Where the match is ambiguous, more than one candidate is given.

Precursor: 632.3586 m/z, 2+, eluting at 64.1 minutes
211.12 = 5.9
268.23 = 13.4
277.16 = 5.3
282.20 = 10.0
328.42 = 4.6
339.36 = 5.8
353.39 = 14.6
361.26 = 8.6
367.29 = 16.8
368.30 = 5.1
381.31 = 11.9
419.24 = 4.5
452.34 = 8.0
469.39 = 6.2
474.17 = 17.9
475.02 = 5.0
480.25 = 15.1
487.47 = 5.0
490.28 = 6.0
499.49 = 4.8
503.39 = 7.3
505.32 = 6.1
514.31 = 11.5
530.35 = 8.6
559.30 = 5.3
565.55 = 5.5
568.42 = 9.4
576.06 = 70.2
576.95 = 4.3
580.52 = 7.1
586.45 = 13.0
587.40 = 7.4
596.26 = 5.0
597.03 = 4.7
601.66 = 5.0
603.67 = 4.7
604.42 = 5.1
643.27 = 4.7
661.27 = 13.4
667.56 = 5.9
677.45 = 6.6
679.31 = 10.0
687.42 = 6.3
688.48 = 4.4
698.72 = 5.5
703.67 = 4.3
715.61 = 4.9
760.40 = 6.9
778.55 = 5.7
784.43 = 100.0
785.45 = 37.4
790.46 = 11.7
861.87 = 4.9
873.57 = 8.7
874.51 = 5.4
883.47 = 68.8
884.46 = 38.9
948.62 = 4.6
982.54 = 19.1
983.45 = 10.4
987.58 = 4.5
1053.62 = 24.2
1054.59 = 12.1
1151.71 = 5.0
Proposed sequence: LPAVVYFIADR
Match probability: 99%
Modifications: none
Elemental formula: C61H94N14O15
Calculated mass: 1262.7023 Da
Share of listed intensity explained: 63%
Backbone bonds with an ion: 8 of 10
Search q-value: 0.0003
Precursor neutral mass: 1262.703 Da
Order not fixed by the main ion series: A9-R11
Fragment assignments: 361.26 -> y3, 474.17 -> y4, 784.43 -> y6, 883.47 -> y7, 982.54 -> y8, 1053.62 -> y9, 576.06 -> y10++, 211.12 -> b2, 282.20 -> b3, 381.31 -> b4, 480.25 -> b5, 643.27 -> b6, 790.46 -> b7, 353.39 -> a4, 452.34 -> a5, 475.02 -> y4 M+1, 785.45 -> y6 M+1, 884.46 -> y7 M+1, 983.45 -> y8 M+1, 1054.59 -> y9 M+1

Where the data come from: Source organism: Trypanosoma cruzi Dm28c. Sample conditions: strain: Dm28c; treatment: pull-down bait TcSub2. The protein sample was treated with trypsin for digestion. Data acquired on LTQ Orbitrap XL ETD. Low-resolution MS/MS; allow 0.5 m/z on fragment masses.